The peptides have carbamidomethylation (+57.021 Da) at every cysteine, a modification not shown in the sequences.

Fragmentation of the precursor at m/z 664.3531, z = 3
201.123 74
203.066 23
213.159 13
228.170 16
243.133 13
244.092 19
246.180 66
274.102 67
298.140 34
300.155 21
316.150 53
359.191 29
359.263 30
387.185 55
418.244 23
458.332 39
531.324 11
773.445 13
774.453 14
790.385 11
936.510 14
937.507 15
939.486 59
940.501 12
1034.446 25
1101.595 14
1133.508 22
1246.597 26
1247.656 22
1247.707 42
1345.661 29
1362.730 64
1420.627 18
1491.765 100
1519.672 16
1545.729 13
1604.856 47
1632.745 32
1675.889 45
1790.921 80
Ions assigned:
mz,ion
201.12,b2
203.07,internal SD
213.16,internal VL
228.17,y2-H2O
243.13,internal IE
246.18,y2
274.10,internal SDA
298.14,b3-H2O
300.16,internal DAI
316.15,b3
359.19,a4
359.26,y3
387.19,b4
458.33,y4
939.49,y17++
1247.71,y11
1362.73,y12
1491.77,y13
1604.86,y14
1675.89,y15
1790.92,y16
Proposed peptide: ISDAIEDGSFLRNDVLVK
Probability correct: 99%
Modified residues: none
Elemental formula: C87H143N23O30
Calculated monoisotopic mass: 1990.0371 Da
Precursor error: +0.2 ppm
Intensity explained: 74%
Cleavages seen: 10 of 17
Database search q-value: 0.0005
Source protein: 2,3-bisphosphoglycerate-independent phosphoglycerate mutase (gpmI, B1XJ47)
Residues the ladder does not order: G8-D14, V17-K18

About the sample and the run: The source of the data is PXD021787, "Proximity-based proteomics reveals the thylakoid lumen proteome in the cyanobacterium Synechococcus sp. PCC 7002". Organisms in this study: Synechococcus sp. and Picosynechococcus sp. PCC 7002. In vivo biotin-phenol/H2O2 labelling, bead-beating lysis in RIPA buffer, streptavidin bead enrichment, on-bead trypsin digestion, STAGE-tip desalting; nanoLC on BEH C18 with a 160 min gradient, Q Exactive HF-X top-12 DDA; MaxQuant LFQ. The sample: strain: PCC 7002; material: cells; medium: A+ medium, 37 °C, continuous light; treatment: biotin-phenol 2.5 mM 30 min then H2O2 10 mM 1 min (APEX2 labelling); extract: streptavidin enrichment of biotinylated proteins, on-bead trypsin digest. enzyme=trypsin. Instrument: Q Exactive HF-X. Where isotope peaks gave a fragment's charge, it was converted to its singly charged m/z.